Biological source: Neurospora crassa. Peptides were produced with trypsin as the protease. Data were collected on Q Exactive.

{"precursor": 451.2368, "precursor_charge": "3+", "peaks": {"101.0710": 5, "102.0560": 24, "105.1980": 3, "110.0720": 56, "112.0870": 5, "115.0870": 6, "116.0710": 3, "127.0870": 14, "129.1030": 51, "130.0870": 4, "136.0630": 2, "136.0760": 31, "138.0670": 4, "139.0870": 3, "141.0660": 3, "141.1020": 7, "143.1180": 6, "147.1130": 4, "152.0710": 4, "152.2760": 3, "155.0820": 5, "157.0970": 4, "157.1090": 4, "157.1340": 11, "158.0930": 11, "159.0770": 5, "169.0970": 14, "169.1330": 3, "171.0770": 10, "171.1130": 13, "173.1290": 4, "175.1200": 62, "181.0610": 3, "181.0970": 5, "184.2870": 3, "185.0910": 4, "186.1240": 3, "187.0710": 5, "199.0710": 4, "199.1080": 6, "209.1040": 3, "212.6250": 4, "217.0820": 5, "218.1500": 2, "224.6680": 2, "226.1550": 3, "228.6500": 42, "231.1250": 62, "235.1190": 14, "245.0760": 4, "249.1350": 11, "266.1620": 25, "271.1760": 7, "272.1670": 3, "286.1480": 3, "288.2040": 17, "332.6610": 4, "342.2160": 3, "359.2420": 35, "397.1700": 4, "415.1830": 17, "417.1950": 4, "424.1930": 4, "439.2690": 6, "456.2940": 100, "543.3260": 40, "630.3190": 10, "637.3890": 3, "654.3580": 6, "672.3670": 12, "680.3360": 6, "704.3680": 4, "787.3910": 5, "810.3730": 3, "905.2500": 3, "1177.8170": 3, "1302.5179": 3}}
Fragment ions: 175.1200 is y(1), 288.2040 is y(2), 359.2420 is y(3), 456.2940 is y(4), 228.6500 is y(4) 2+, 543.3260 is y(5), 272.1670 is y(5) 2+, 672.3670 is y(6), 787.3910 is y(7), 266.1620 is b(2), 680.3360 is b(6), 157.1090 is y(1)-H2O, 158.0930 is y(1)-NH3, 271.1760 is y(2)-NH3, 342.2160 is y(3)-NH3, 439.2690 is y(4)-NH3, 654.3580 is y(6)-H2O, 249.1350 is b(2)-NH3, 141.1020 is int PA-CO, 157.0970 is int SP-CO, 169.0970 is int PA, 171.1130 is int PT-CO, 181.0970 is int PT-H2O, 185.0910 is int SP, 199.0710 is int TD-H2O, 199.1080 is int PT, 217.0820 is int TD, 235.1190 is int HP, 245.0760 is int DE, 415.1830 is int PTTD, 102.0560 is E immonium, 110.0720 is H immonium, 112.0870 is R-NH3 immonium
Peptide: KHPTTDESPALR
Estimated confidence: 99%
Calculated mass: 1350.6892 Da
Error: -0.4 ppm
Share of listed intensity explained: 64%
Backbone bonds with an ion: 8 of 11
Protein: Signal recognition particle sec65 subunit (NCU03485, Q1K4M2)
Observed mass: 1350.689 Da
Residues whose order the peaks leave open: K1-H2, P3-T5